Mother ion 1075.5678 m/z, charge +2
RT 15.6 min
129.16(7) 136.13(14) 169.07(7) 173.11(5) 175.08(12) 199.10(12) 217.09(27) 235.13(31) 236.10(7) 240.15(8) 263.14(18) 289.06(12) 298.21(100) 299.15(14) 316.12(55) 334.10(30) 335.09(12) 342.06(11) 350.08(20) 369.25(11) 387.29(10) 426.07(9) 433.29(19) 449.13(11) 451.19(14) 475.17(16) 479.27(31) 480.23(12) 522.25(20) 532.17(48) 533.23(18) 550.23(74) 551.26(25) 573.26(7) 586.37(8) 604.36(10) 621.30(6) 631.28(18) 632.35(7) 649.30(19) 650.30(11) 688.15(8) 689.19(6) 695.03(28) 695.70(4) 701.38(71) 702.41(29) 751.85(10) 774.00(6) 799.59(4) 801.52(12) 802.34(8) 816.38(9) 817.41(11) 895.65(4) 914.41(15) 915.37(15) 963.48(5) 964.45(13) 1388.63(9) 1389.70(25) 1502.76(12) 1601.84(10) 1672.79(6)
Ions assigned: 175.08 [y_1+] | 289.06 [y_2+] | 475.17 [y_3+] | 701.38 [y_5+] | 816.38 [y_6+] | 963.48 [y_7+] | 1388.63 [y_11+] | 695.03 [y_11++] | 751.85 [y_12++] | 217.09 [b_2+] | 316.12 [b_3+] | 479.27 [b_4+] | 550.23 [b_5+] | 649.30 [b_6+] | 199.10 [b_2-H2O+] | 298.21 [b_3-H2O+] | 532.17 [b_5-H2O+] | 631.28 [b_6-H2O+] | 451.19 [a_4+] | 522.25 [a_5+] | 621.30 [a_6+] | 136.13 [imm. Y] | 480.23 [b_4+ M+1] | 533.23 [b_5-H2O+ M+1] | 551.26 [b_5+ M+1] | 632.35 [b_6-H2O+ M+1] | 650.30 [b_6+ M+1] | 702.41 [y_5+ M+1]
Sequence: DTVYAVIPAEKFDLIWNR [99%]
Modified residues: none
Mass error: +0.1 ppm
Intensity explained: 63%
Backbone bonds with an ion: 12 of 17
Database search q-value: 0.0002
Order taken from the database: D1-T2, P8-K11

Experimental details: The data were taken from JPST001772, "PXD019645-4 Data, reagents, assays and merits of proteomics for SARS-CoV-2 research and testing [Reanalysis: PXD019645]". Proteolysis: trypsin. Instrument: Orbitrap Fusion Lumos. Low-resolution MS/MS; allow 0.5 m/z on fragment masses.